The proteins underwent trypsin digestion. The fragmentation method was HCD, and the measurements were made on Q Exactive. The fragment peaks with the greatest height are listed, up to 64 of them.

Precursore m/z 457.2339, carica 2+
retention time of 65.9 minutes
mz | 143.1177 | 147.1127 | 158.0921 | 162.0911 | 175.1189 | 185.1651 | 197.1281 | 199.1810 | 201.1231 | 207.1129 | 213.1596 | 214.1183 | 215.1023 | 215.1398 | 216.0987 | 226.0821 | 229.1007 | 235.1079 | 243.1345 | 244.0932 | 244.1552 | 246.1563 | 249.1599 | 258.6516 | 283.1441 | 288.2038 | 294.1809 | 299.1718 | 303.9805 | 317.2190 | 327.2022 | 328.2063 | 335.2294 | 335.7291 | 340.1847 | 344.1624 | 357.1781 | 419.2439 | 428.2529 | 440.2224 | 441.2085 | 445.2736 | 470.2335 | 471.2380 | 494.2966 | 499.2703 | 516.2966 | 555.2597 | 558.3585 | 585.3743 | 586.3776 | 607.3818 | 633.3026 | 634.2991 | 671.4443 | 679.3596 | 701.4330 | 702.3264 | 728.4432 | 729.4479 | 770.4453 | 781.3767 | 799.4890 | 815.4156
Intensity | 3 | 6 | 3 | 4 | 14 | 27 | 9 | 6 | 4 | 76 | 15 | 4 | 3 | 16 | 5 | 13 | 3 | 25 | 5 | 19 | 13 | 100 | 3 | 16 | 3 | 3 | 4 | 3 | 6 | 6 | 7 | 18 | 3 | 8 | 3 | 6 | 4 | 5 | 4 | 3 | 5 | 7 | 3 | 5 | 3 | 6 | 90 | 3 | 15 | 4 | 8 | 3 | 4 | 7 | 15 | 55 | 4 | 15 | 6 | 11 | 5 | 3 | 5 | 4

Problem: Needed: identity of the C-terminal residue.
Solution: Arginine, symbol R.

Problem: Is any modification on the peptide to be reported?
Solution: No, nothing to report.

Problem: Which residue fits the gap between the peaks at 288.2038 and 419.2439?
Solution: Measured gap 131.0401 versus residue mass 131.0405: a match to methionine (M).

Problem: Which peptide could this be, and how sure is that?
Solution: SFYPMLR
Posterior probability: 0.98

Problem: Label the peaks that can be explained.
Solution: y(1)-NH3 at 158.0921 | y(1) at 175.1189 | a(2) at 207.1129 | b(2) at 235.1079 | y(4)²⁺ at 258.6516 | y(2) at 288.2038 | y(5)²⁺ at 340.1847 | y(3) at 419.2439 | y(4)-NH3 at 499.2703 | y(4) at 516.2966 | y(5) at 679.3596

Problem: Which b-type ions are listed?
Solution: b2.

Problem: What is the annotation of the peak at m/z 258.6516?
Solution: The peak at m/z 258.6516 comes from y(4)²⁺, that is, the last 4 residues (PMLR), charge 2+.

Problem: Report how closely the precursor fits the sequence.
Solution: The m/z calculates to 457.2337, so the error is +0.5 ppm.